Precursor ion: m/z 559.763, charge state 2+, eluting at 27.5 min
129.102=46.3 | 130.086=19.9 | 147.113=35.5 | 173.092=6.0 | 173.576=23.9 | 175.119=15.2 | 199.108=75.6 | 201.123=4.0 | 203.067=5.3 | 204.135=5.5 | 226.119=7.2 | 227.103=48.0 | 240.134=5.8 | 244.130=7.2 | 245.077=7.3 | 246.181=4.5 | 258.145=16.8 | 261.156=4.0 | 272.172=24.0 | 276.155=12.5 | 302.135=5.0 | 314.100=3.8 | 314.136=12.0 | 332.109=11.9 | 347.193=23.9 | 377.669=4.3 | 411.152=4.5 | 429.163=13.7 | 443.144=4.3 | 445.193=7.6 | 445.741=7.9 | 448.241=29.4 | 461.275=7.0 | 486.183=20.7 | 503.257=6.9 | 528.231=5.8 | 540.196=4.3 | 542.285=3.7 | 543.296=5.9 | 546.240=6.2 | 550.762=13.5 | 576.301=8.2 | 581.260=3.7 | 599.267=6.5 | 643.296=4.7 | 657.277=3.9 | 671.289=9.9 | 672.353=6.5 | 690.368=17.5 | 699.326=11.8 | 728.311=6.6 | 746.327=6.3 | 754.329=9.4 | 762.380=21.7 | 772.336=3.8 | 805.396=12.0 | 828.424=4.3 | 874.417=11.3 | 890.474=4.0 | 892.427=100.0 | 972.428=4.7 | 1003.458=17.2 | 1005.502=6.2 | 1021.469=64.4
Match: PESDELTAEK - 0.99
Molecular formula: C46H75N11O21
Calculated mass: 1117.5139 Da
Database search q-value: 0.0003
Protein match: Protein disulfide-isomerase (P4hb, P09103)
Position in protein: 331-340
Organism: Mus musculus
Order not shown by the fragments: E5-L6
Fragment ions:
y1-H2O 129.10
y1-NH3 130.09
y1 147.11
int. TA 173.09
a2 199.11
int. SD 203.07
b2 227.10
int. DE 245.08
y2-H2O 258.15
y2 276.16
int. TAE 302.14
int. ESD-H2O 314.10
b3 314.14
int. ESD 332.11
y3 347.19
b4-H2O 411.15
b4 429.16
int. SDEL 445.19
y4 448.24
b5-H2O 540.20
p-H2O²⁺ 550.76
a6 643.30
b6 671.29
y6-H2O 672.35
y6 690.37
b7-H2O 754.33
b7 772.34
y7 805.40
y8-H2O 874.42
y8 892.43
y9-H2O 1003.46
y9 1021.47

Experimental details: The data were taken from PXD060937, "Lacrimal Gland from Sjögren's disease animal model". Derived from Mus musculus. Recorded for this sample: material: lacrimal gland; strain: NOR/LtJ (NOD-derived); health: Sjögren's disease model (dry eye); time: 38 weeks of age; extract: urea lysate, S-Trap tryptic digest. The sample was digested using trypsin. Precursors were fragmented using HCD; instrument: Orbitrap Fusion ETD.